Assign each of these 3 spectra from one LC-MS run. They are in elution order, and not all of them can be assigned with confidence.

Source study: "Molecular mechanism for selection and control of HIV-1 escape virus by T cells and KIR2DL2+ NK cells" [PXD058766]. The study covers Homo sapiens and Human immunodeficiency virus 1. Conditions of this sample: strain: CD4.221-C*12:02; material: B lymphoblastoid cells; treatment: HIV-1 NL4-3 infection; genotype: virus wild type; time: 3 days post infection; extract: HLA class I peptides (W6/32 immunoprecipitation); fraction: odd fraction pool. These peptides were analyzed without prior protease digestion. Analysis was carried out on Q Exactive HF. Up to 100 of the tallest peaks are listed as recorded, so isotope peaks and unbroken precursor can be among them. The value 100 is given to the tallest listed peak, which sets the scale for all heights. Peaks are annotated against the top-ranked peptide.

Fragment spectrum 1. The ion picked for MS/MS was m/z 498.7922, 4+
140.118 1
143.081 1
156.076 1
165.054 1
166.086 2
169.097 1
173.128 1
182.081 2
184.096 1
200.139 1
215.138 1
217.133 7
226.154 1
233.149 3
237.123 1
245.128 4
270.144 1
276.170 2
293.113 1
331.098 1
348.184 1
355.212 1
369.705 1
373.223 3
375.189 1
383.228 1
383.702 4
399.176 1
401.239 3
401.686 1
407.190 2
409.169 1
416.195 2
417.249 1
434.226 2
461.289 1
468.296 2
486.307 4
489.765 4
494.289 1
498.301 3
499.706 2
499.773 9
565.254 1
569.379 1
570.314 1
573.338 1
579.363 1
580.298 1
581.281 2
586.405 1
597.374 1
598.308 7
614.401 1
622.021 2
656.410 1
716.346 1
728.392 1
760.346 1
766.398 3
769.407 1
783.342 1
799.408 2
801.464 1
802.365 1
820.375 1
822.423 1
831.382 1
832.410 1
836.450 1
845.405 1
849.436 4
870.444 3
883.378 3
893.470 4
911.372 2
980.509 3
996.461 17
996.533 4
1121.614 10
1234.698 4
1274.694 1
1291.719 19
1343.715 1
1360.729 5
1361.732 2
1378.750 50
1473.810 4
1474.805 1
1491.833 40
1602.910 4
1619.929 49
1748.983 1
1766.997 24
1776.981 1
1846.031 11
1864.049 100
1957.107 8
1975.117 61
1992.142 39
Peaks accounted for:
1121.614,y9
1234.698,y10 +L
1291.719,y11 +G
1378.750,y12 +S
1491.833,y13 +L
1619.929,y14 +K
1766.997,y15 +F
1864.049,y16 +P
622.021,y16+++
226.154,b2 +KP
373.223,b3 +F
614.401,b5 +KL
1274.694,y11-NH3
1360.729,y12-H2O
1602.910,y14-NH3
801.464,y14-H2O++
1748.983,y15-H2O
1846.031,y16-H2O
355.212,b3-H2O
597.374,b5-NH3
586.405,a5
494.289,prec-H2O++++
1992.142,prec
217.133,internal PF-CO
245.128,internal PF
276.170,internal FK
486.307,internal PFKL
573.338,internal PFKLS
1361.732,y12-H2O isotope
Proposed peptides: {"KPFKLSGLSFKRNRKEG": "98%"}
Mass error: -1.6 ppm
Precursor neutral mass: 1991.140 Da
Probable second peptide in the scan: KAFNHPATL, charge 2, m/z 499.77; its peaks: b2 200.139, y2 233.149, y4 401.239, b5 598.308, b7 766.398, y7 799.408, y8 870.444

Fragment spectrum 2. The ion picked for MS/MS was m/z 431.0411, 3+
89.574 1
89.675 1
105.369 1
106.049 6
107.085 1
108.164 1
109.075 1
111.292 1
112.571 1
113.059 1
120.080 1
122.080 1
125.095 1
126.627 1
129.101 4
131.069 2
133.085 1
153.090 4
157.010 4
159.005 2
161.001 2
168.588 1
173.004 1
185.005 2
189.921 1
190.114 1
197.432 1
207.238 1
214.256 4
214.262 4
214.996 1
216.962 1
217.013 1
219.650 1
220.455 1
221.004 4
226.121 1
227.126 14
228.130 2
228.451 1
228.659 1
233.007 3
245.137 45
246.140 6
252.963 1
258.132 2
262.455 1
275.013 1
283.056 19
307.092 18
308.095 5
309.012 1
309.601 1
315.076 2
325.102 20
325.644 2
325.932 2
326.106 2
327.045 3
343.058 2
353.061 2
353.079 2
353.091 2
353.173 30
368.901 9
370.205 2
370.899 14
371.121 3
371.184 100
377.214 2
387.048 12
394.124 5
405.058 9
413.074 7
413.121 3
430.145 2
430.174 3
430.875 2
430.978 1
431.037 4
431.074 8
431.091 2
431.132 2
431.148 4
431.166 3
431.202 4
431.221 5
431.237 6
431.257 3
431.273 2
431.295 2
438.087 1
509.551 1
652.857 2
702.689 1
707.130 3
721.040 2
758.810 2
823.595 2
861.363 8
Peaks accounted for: -
Proposed peptides: none found
Precursor neutral mass: 1290.101 Da

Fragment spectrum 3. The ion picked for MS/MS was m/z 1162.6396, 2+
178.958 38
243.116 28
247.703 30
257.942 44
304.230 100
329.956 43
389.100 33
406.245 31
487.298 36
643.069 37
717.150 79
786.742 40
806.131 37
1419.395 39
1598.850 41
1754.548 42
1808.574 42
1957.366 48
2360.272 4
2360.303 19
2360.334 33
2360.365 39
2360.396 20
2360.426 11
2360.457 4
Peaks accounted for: -
Proposed peptides: none found
Precursor neutral mass: 2323.265 Da